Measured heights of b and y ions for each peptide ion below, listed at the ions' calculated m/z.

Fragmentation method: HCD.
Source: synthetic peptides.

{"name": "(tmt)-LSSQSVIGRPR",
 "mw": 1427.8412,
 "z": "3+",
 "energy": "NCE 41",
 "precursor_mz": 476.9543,
 "ms2": [[175.119,0.58,"y1+"],[214.640,0.02,"y3++"],[243.151,0.10,"y4++"],[272.172,0.69,"y2+"],[299.693,0.22,"y5++"],[343.254,0.59,"b1+"],[349.227,0.08,"y6++"],[392.743,0.11,"y7++"],[428.273,0.05,"y3+"],[430.286,0.84,"b2+"],[456.772,0.06,"y8++"],[485.294,0.51,"y4+"],[517.318,1.00,"b3+"],[543.804,0.34,"y10++"],[579.346,0.05,"b9++"],[598.378,0.60,"y5+"],[627.872,0.08,"b10++"],[645.377,0.96,"b4+"],[697.447,0.14,"y6+"],[732.409,0.89,"b5+"],[784.479,0.22,"y7+"],[831.477,0.16,"b6+"],[912.537,0.05,"y8+"],[944.561,0.02,"b7+"],[999.569,0.05,"y9+"],[1001.583,0.02,"b8+"],[1086.601,0.07,"y10+"]]}

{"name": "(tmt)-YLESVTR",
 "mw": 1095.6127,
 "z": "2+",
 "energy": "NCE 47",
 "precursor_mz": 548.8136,
 "ms2": [[175.119,1.00,"y1+"],[276.167,0.12,"y2+"],[375.235,0.08,"y3+"],[393.234,0.63,"b1+"],[462.267,0.35,"y4+"],[506.318,0.46,"b2+"],[591.310,0.10,"y5+"],[635.360,0.77,"b3+"],[704.394,0.35,"y6+"],[722.392,0.57,"b4+"],[821.461,0.04,"b5+"]]}

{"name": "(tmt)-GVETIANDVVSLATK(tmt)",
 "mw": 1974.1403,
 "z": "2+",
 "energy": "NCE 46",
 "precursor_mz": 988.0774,
 "ms2": [[287.192,0.71,"b1+"],[376.276,0.40,"y1+"],[386.260,0.50,"b2+"],[477.323,0.30,"y2+"],[515.303,1.00,"b3+"],[548.361,0.24,"y3+"],[588.345,0.32,"y9++"],[616.350,0.91,"b4+"],[661.445,0.08,"y4+"],[729.434,0.33,"b5+"],[748.477,0.12,"y5+"],[800.472,0.17,"b6+"],[847.545,0.04,"y6+"],[914.514,0.07,"b7+"],[946.613,0.02,"y7+"],[1029.541,0.38,"b8+"],[1128.610,0.05,"b9+"],[1227.678,0.02,"b10+"]]}

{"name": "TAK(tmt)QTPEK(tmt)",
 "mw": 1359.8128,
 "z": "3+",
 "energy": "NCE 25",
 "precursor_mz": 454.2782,
 "ms2": [[173.092,0.06,"b2+"],[265.679,0.03,"b3++"],[301.689,0.32,"y3++"],[329.708,0.08,"b4++"],[352.213,0.05,"y4++"],[376.276,0.11,"y1+"],[380.232,0.23,"b5++"],[505.318,0.06,"y2+"],[530.350,0.13,"b3+"],[594.871,0.06,"y6++"],[602.371,1.00,"y3+"],[658.409,0.05,"b4+"],[703.419,0.08,"y4+"],[759.456,0.11,"b5+"]]}

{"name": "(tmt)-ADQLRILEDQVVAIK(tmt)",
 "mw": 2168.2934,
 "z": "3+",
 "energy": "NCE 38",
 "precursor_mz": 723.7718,
 "ms2": [[301.207,0.05,"b1+"],[376.276,0.40,"y1+"],[407.243,0.07,"b5++"],[416.234,0.22,"b2+"],[489.360,0.22,"y2+"],[544.293,0.07,"b3+"],[560.397,0.36,"y3+"],[584.848,0.13,"b8++"],[642.361,1.00,"b9++"],[657.377,0.05,"b4+"],[659.465,0.29,"y4+"],[706.391,0.42,"b10++"],[755.925,0.33,"b11++"],[758.534,0.07,"y5+"],[805.459,0.22,"b12++"],[840.978,0.22,"b13++"],[877.541,0.15,"y13++"],[886.592,0.18,"y6+"],[897.520,0.04,"b14++"],[1283.716,0.04,"b9+"]]}